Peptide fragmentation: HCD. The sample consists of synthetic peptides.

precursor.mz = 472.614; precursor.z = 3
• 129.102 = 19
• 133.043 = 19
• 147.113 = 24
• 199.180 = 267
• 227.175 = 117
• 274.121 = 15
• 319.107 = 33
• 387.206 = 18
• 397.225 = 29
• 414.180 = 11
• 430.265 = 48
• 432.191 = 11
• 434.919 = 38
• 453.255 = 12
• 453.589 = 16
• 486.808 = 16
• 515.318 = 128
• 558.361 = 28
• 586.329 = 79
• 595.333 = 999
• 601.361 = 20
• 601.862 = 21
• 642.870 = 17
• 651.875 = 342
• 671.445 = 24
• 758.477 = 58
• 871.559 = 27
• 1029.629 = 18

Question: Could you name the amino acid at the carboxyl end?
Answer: That is lysine (K).

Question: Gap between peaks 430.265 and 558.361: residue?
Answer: The residue matching the gap of 128.096 is lysine (K), residue mass 128.095.

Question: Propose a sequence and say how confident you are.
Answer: ILC[Carbamidomethyl]GTLSIKPSVK
Reliability: near certain, 99%

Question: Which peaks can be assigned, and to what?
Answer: 129.102 (y1-H2O) | 133.043 (imm. C(cam)) | 147.113 (y1) | 199.180 (a2) | 227.175 (b2) | 274.121 (int(LC[Carbamidomethyl])) | 319.107 (int(C[Carbamidomethyl]GT)) | 387.206 (b3) | 397.225 (y11^3) | 430.265 (y4) | 432.191 (int(LC[Carbamidomethyl]GT)) | 434.919 (y12^3) | 486.808 (y9^2) | 515.318 (y10^2) | 558.361 (y5) | 586.329 (y11-H2O^2) | 595.333 (y11^2) | 642.870 (y12-H2O^2) | 651.875 (y12^2) | 671.445 (y6) | 758.477 (y7) | 871.559 (y8) | 1029.629 (y10)